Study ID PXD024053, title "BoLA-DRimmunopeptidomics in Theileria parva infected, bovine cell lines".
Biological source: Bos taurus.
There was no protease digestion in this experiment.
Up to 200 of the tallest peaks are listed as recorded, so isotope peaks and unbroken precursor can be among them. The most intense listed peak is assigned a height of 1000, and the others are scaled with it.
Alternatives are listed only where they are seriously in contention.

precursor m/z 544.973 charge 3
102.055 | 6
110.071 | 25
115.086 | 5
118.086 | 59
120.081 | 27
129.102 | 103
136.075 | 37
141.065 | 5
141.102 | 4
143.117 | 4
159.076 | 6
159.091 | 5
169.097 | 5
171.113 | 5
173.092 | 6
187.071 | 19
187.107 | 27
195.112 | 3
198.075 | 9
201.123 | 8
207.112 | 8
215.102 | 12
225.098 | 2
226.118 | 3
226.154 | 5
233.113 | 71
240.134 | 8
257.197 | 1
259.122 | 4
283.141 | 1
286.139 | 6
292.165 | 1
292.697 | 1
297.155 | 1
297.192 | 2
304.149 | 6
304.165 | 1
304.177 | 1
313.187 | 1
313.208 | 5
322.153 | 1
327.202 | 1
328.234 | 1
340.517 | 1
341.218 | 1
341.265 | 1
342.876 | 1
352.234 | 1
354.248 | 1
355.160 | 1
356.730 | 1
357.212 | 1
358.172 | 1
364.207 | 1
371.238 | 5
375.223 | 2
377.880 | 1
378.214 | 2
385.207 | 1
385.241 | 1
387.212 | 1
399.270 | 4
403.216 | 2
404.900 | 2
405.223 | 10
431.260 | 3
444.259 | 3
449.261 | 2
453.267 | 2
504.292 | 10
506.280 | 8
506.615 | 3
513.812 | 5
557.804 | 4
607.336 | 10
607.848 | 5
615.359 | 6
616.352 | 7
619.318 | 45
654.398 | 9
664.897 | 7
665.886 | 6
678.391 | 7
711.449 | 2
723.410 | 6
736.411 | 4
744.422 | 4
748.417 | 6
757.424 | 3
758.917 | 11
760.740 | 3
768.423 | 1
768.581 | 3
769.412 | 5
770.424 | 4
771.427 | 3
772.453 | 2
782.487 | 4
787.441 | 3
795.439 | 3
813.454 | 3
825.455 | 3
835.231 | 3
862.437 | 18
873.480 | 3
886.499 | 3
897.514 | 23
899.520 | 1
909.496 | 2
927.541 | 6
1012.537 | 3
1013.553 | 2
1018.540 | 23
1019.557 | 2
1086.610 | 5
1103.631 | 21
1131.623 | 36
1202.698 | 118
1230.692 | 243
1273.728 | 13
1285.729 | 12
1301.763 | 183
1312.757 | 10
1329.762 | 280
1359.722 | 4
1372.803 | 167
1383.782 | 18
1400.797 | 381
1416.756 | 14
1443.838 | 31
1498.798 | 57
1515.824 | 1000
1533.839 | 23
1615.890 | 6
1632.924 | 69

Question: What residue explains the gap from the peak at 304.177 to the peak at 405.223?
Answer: Difference 101.046, in line with threonine (T) (residue mass 101.048).

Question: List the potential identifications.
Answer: RFTVDKDRLVVADV, confident, 99%

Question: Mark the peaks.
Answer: 118.09 is y1; 120.08 is immonium F; 143.12 is int(VA-CO); 159.08 is int(AD-CO); 171.11 is int(VA); 187.07 is int(AD); 201.12 is int(TV); 215.10 is y2-H2O; 233.11 is y2; 286.14 is y3-H2O; 304.15 is y3; 304.18 is b2; 385.21 is y4-H2O; 387.21 is b3-H2O; 403.22 is y4; 405.22 is b3; 504.29 is b4; 557.80 is b9-NH3(2+); 607.34 is b10-NH3(2+); 619.32 is b5; 862.44 is b7; 886.50 is y8; 1018.54 is b8; 1103.63 is a9; 1131.62 is b9; 1202.70 is a10; 1230.69 is b10; 1301.76 is a11; 1329.76 is b11; 1372.80 is a12; 1383.78 is b12-NH3; 1400.80 is b12; 1498.80 is b13-NH3; 1515.82 is b13

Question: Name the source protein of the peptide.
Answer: Neuronal cell adhesion molecule (NRCAM, A0A3Q1M3L7), residues 587 to 600.

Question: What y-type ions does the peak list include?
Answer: y1, y2, y3, y4 and y8.